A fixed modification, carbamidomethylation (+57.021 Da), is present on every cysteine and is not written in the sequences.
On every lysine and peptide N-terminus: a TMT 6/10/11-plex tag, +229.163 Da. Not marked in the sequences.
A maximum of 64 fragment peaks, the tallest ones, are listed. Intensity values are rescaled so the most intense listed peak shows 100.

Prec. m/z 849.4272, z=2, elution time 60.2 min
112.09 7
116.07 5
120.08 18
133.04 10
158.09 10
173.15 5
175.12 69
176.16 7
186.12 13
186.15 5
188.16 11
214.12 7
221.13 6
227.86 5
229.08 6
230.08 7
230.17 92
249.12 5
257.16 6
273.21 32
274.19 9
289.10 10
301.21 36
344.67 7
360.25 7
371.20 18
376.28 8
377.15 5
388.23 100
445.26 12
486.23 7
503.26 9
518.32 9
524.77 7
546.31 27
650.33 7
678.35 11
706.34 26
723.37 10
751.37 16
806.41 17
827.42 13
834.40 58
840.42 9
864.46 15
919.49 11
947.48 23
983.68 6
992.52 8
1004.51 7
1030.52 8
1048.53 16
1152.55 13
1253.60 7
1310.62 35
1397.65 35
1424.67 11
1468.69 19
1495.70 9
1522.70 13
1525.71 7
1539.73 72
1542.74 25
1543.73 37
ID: ASGTCQLTFDNVR (99%)
Precursor mass error: -0.4 ppm
Bond coverage: 11 of 12
Neutral mass: 1696.840 Da
Stretches of unproven order: S2-G3
Marked peaks: 388.23: y(3)+, 230.17: whole tag, 175.12: y(1)+, 834.40: b(6)+, 301.21: b(1)+, 1310.62: b(10)+, 1397.65: y(12)+, 273.21: a(1)+, 546.31: b(4)+, 706.34: b(5)+, 947.48: b(7)+, 120.08: immonium F, 371.20: y(3)-NH3+, 806.41: a(6)+, 751.37: y(6)+, 1048.53: b(8)+, 864.46: y(7)+, 186.12: int. NV-CO, 1152.55: y(9)+, 445.26: b(3)+, 919.49: a(7)+, 678.35: a(5)+, 1424.67: b(11)+, 158.09: y(1)-NH3+, 289.10: int. CQ, 133.04: immonium C(cam), 503.26: y(4)+, 840.42: p-H2O++, 518.32: a(4)+, 274.19: y(2)+, 992.52: y(8)+, 1030.52: b(8)-H2O+, 214.12: int. NV, 112.09: immonium R-NH3, 486.23: y(4)-NH3+, 360.25: a(2)+, 1253.60: y(10)+, 650.33: y(5)+, 230.08: int. DN, 257.16: y(2)-NH3+, 221.13: int. TF-CO, 377.15: int. FDN, 249.12: int. TF

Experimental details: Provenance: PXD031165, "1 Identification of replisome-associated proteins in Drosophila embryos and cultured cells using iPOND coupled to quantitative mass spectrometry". Taxon: Drosophila melanogaster. The sample was digested using trypsin. Dissociation method: HCD.